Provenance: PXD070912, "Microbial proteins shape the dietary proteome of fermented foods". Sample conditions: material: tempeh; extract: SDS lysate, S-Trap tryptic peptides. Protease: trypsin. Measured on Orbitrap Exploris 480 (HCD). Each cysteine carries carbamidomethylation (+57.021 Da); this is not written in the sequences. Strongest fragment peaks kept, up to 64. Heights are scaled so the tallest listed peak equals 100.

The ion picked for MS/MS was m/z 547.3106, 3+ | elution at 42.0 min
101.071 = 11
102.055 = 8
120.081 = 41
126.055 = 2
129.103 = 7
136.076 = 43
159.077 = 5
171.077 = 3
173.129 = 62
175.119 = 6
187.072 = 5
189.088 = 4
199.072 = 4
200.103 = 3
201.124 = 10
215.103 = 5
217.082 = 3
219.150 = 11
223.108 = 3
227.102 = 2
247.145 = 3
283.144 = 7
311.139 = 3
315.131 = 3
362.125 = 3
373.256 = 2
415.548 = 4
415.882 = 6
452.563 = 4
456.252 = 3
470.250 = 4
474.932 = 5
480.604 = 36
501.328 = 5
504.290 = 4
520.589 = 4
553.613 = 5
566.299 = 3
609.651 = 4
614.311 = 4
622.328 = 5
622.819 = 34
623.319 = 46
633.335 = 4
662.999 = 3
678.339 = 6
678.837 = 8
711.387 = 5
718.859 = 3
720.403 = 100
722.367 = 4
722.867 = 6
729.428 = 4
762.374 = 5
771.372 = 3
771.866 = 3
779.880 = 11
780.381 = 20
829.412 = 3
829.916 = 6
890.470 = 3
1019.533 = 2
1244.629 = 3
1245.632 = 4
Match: SIPVRKDDEVQVVR
Confidence: good, 90%
PTMs: none | Molecular formula: C70H122N22O23 | Calculated monoisotopic mass: 1638.9053 Da | Mass error: +2.8 ppm | Matched intensity: 38% | Cleavages seen: 4 of 13 | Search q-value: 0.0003 | Measured neutral mass: 1638.910 Da
Assignments: 720.403 y12++, 173.129 a2, 480.604 y12+++, 101.071 Q immonium, 201.124 b2, 102.055 E immonium, 175.119 y1, 729.428 y6, 456.252 b8++, 373.256 y3
Likely also present: ESYFVDAQPQQKEEGSKGR (4+), giving 217.082 b2, 504.290 y5, 633.335 y6, 762.374 y7, 890.470 y8